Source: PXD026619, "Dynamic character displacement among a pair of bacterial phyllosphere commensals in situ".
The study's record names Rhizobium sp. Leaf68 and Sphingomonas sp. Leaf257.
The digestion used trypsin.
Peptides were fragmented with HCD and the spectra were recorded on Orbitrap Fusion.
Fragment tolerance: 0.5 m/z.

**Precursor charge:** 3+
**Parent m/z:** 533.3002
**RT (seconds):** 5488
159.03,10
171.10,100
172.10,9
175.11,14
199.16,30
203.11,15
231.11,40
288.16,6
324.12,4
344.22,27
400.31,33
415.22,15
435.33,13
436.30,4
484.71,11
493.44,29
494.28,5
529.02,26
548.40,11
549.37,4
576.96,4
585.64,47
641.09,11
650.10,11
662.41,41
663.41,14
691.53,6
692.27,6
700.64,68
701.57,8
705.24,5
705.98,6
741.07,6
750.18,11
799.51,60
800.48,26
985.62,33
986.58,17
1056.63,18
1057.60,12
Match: VVTELAWHNLFIR (near certain)
Mods: none; Elemental formula: C76H116N20O18; Calculated monoisotopic mass: 1596.8776 Da; Precursor error: +0.7 ppm; Bonds covered: 11 of 12; From protein: Phosphoenolpyruvate carboxykinase (ATP) (pckA, A0ABU5LL47); Neutral mass: 1596.879 Da
Peak identities: 171.10 a2 | 700.64 y11++ | 799.51 y6 or b7 | 585.64 y9++ | 662.41 y5 | 985.62 y7 | 400.31 y6++ or b7++ | 199.16 b2 | 493.44 y7++ | 529.02 y8++ | 1056.63 y8 | 986.58 y7 isotope | 663.41 y5 isotope | 175.11 y1 | 435.33 y3 | 1057.60 y8 isotope | 750.18 y12++ | 650.10 y10++ | 641.09 y10-H2O++ | 548.40 y4 | 159.03 W immonium | 741.07 y12-H2O++ | 288.16 y2 | 691.53 y11-H2O++ | 436.30 y3 isotope | 549.37 y4 isotope